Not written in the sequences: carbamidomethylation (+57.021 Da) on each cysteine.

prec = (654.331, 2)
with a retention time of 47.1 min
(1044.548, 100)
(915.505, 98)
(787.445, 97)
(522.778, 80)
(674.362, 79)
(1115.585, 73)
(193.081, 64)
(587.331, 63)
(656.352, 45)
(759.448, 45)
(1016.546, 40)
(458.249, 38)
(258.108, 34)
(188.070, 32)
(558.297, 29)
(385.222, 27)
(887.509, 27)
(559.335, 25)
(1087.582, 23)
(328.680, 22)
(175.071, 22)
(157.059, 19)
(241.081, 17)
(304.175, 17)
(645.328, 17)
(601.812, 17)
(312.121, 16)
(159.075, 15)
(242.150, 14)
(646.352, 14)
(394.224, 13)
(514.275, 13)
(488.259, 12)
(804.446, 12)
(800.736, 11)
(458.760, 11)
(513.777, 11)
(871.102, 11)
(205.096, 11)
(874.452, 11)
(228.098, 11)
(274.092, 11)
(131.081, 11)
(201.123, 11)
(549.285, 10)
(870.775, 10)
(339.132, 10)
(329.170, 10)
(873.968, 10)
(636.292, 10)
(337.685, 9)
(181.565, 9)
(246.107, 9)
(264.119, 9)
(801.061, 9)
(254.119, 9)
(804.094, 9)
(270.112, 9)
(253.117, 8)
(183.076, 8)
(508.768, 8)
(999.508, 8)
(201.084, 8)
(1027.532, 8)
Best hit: RFPSVSLQEASS, probability 0.99
Modified residues: none | Molecular formula: C56H90N16O20 | Share of listed intensity explained: 77% | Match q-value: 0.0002 | Neutral mass: 1306.647 Da | Residues the ladder does not order: R1-F2, P3-S4
Ions assigned:
ion	m/z
int. AS-CO	131.081
int. AS	159.075
y(2)-H2O	175.071
y(2)	193.081
int. SL	201.123
int. LQ	242.150
y(3)-H2O	246.107
int. QE	258.108
y(3)	264.119
b(2)	304.175
b(6)-H2O^2	328.680
b(6)-NH3^2	329.170
b(6)^2	337.685
b(7)-H2O^2	385.222
b(7)^2	394.224
b(4)	488.259
b(9)-H2O^2	513.777
b(9)-H2O^2 iso1	514.275
b(9)^2	522.778
b(10)-H2O^2	549.285
b(10)^2	558.297
a(5)	559.335
b(5)	587.331
b(11)^2	601.812
precursor-H2O^2	645.328
b(6)-H2O	656.352
b(6)	674.362
a(7)	759.448
b(7)	787.445
a(8)	887.509
b(8)	915.505
a(9)	1016.546
b(9)	1044.548
a(10)	1087.582
b(10)	1115.585

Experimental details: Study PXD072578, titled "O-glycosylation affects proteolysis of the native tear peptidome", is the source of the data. The sample was obtained from Homo sapiens. Digestion enzyme: none used. MS instrument: Orbitrap Eclipse | fragmentation: HCD.